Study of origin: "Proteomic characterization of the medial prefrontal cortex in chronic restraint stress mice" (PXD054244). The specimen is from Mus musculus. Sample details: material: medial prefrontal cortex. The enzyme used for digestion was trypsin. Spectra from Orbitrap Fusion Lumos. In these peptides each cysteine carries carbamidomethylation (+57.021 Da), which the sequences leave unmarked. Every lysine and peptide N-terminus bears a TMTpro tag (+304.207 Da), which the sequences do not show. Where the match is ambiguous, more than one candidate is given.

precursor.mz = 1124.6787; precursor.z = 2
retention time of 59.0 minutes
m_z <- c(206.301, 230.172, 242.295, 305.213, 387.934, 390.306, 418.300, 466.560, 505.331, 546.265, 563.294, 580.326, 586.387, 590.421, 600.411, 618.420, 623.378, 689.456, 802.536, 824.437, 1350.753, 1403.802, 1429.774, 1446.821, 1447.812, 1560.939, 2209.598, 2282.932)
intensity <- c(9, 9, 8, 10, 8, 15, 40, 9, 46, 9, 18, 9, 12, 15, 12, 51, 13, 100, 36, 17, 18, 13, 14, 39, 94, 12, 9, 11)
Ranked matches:
1. LSLALPPLTLTPFPGPGPR, probability 90%
Chemical formula: C101[13C]7H175N23[15N]2O26; Calculated mass: 2247.3316 Da; Precursor neutral mass: 2247.343 Da
Fragment annotation:
305.213  whole tag
390.306  a1
418.300  b1
505.331  b2
563.294  y6-NH3
580.326  y6
590.421  a3
600.411  b3-H2O
618.420  b3
623.378  int PPLTLT
689.456  b4
802.536  b5
824.437  y8
1429.774  y14-NH3
1446.821  y14